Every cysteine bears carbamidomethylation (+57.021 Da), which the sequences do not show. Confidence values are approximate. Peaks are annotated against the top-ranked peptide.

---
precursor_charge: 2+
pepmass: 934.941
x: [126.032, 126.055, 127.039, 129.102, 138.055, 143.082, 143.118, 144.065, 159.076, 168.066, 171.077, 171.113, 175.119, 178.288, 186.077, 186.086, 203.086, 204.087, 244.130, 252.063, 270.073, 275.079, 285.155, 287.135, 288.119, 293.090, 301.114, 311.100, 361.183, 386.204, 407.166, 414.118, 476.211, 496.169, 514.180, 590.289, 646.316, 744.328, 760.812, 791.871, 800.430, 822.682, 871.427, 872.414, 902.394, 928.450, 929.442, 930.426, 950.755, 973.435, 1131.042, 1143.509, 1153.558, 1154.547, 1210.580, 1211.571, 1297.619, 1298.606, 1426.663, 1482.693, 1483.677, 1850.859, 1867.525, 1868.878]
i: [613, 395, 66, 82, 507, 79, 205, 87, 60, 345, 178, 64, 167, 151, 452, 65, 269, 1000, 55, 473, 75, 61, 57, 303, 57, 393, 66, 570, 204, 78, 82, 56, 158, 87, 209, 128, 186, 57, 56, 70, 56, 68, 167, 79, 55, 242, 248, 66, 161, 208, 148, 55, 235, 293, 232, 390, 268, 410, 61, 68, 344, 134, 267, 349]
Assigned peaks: 175.12 y1, 361.18 y3, 476.21 y4, 646.32 y6, 871.43 y8, 928.45 y9, 1154.55 y11, 1211.57 y12, 1298.61 y13, 1426.66 y14, 1483.68 y15, 791.87 y16²⁺, 159.08 b2, 287.14 b3, 386.20 b4, 1868.88 p, 285.16 internal-GQV, 929.44 y9 M+1
Proposed peptide: TGQVGQSGPQ[Deamidated]GPQGLDGER (prob. 70%) / TGQVGQ[Deamidated]SGPQGPQGLDGER (prob. 15%) / TGQVGQSGPQGPQ[Deamidated]GLDGER (prob. 10%)
These differ only in where the modification sits.
Protein: Fibrillar collagen NC1 domain-containing protein (A0A913YIW6)
Residues: 819-837

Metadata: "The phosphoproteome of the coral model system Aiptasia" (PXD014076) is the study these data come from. Source species: Exaiptasia diaphana. Sample details: material: whole anemones; extract: TiO2 phosphopeptide enrichment after high pH fractionation. Protease used: trypsin. These are deconvoluted peaks, so an ion of higher charge, the precursor included, can appear at its 1+ m/z.